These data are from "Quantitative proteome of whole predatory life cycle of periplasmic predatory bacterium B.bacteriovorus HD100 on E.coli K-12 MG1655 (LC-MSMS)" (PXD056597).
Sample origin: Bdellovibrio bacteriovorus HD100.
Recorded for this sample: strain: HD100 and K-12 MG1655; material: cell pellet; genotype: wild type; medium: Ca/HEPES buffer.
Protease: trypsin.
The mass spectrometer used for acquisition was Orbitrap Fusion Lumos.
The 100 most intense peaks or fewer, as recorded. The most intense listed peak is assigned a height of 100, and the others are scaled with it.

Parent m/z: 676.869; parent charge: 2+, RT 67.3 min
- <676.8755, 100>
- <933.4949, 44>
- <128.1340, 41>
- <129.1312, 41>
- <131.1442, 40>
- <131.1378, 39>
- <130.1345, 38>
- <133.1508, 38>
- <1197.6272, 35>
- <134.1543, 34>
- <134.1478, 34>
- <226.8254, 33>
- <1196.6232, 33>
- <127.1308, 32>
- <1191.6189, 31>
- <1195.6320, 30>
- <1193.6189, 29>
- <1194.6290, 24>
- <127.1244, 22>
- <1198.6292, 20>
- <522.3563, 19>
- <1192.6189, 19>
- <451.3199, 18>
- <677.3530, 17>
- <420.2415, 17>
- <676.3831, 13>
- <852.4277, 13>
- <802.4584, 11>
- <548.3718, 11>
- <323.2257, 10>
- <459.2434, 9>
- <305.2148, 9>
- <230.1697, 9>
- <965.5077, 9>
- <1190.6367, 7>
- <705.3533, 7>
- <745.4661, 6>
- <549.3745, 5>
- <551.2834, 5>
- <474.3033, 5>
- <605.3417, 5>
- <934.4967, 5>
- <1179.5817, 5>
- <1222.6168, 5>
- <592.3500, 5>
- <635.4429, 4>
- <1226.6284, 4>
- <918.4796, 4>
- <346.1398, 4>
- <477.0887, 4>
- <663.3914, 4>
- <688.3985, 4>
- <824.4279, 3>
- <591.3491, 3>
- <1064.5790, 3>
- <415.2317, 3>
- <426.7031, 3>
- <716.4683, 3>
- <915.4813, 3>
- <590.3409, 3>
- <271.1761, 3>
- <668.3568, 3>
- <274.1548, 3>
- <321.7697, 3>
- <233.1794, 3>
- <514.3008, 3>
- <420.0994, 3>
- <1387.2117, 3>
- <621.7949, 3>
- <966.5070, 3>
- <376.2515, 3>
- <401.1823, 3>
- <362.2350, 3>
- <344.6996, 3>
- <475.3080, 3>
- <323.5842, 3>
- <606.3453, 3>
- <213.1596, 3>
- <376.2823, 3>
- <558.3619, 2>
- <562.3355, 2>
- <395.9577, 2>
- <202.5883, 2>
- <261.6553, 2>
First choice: (tmtpro)-DMPGFIVNR
Estimated probability: 0.99
Modifications: a TMTpro tag on the N-terminus; Calculated mass: 1351.7243 Da; Intensity explained: 45%; Bonds covered: 6 of 8; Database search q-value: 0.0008; Protein: 3-hydroxybutyryl-CoA dehydrogenase (Bd1850, Q6MM00); Position in protein: 184-192; Protein's organism: Bdellovibrio bacteriovorus; Neutral mass: 1351.723 Da; Order not fixed by the main ion series: P3-G4, N8-R9
Explained peaks: 802.4584: y7+ | 933.4949: y8+ | 420.2415: b1+ | 551.2834: b2+ | 705.3533: b4+ | 852.4277: b5+ | 965.5077: b6+ | 1064.5790: b7+ | 824.4279: a5+ | 668.3568: parent-NH3++ | 415.2317: internal-PGFI | 514.3008: internal-PGFIV | 305.2148: whole tag | 127.1244: reporter | 127.1308: reporter | 128.1340: reporter | 129.1312: reporter | 130.1345: reporter | 131.1378: reporter | 131.1442: reporter | 133.1508: reporter | 134.1478: reporter | 134.1543: reporter | 934.4967: y8+ iso1 | 966.5070: b6+ iso1